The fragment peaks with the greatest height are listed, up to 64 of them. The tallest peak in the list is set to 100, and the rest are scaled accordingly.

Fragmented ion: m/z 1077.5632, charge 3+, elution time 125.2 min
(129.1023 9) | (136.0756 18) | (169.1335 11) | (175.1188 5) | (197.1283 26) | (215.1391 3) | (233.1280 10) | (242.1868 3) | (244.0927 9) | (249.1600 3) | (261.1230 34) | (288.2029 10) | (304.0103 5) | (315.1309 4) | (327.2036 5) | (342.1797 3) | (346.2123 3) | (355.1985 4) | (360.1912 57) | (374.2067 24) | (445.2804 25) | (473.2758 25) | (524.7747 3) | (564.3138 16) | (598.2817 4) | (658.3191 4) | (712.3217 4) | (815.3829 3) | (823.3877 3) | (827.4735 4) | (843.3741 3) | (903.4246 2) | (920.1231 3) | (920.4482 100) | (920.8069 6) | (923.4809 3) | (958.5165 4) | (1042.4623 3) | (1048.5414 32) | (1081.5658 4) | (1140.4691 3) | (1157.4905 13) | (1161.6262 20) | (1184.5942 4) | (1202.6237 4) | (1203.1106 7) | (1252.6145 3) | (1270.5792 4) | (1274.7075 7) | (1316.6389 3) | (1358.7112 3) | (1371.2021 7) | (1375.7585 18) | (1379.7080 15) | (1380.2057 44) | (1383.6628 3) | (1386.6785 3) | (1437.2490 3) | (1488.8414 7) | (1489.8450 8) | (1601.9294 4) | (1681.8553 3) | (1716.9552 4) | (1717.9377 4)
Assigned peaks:
175.12,y1
288.20,y2
564.31,y4
823.39,y7
920.45,y8
1048.54,y9
524.77,y9++
1161.63,y10
1274.71,y11
1375.76,y12
1488.84,y13
1601.93,y14
1716.96,y15
1379.71,y25++
197.13,b2
360.19,b3
473.28,b4
827.47,b8
1184.59,b11
1386.68,b13
903.42,y8-NH3
1371.20,y25-NH3++
342.18,b3-H2O
169.13,a2
445.28,a4
215.14,int(IT)
233.13,int(PY-CO)
242.19,int(LK)
244.09,int(NE)
261.12,int(PY)
315.13,int(AQD)
355.20,int(PTGV)
374.21,int(PYI)
598.28,int(PTGVNE)
136.08,imm(Y)
1380.21,y25++ 13C
1489.85,y13 13C
Candidates:
  VPYIPTGVNENMAQDIITLLKPSGDFELR | 0.99
Elemental formula: C145H232N36O45S; Mass error: -0.5 ppm; Bond coverage: 18 of 28; From protein: Protein-export membrane protein SecF (secF, A0AAI8QGN7); Protein positions: 92-120; Protein's organism: Helicobacter cinaedi

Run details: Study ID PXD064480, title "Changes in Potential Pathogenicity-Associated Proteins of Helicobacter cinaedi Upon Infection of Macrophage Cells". Taxon: Helicobacter cinaedi CCUG 18818 = ATCC BAA-847. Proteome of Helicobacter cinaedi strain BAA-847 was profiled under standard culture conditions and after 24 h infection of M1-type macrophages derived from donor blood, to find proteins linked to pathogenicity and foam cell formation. Proteolysis was carried out with trypsin. Run on Q Exactive HF.